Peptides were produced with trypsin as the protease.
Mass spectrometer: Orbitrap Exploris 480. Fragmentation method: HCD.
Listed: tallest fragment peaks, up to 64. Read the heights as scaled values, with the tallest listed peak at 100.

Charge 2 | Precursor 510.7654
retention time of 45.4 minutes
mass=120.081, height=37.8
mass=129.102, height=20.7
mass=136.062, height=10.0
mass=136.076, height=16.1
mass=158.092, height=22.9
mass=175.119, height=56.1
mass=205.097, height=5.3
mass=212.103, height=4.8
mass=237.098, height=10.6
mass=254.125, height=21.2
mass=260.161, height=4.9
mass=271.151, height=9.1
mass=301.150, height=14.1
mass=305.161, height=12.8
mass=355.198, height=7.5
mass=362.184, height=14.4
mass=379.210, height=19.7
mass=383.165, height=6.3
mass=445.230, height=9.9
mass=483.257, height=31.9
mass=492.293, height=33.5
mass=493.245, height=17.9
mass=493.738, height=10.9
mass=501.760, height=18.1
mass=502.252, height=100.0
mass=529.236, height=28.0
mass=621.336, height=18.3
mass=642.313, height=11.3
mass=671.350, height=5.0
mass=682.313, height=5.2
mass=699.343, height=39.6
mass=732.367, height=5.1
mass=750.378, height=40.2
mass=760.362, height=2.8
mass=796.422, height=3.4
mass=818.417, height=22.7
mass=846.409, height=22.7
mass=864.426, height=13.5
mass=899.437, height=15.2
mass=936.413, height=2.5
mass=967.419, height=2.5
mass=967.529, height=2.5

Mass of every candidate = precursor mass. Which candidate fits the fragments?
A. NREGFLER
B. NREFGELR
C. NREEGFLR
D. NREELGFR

Option D.

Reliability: 0.99
Peak labels: 175.12 (y1), 379.21 (y3), 492.29 (y4), 621.34 (y5), 750.38 (y6), 271.15 (b2), 529.24 (b4), 699.34 (b6), 846.41 (b7), 158.09 (y1-17), 305.16 (y2-17), 362.18 (y3-17), 732.37 (y6-18), 445.23 (y7-17^2), 254.13 (b2-17), 383.17 (b3-17), 682.31 (b6-17), 671.35 (a6), 818.42 (a7), 501.76 (precursor-18^2), 502.25 (precursor-17^2), 205.10 (internal-GF), 120.08 (immonium F)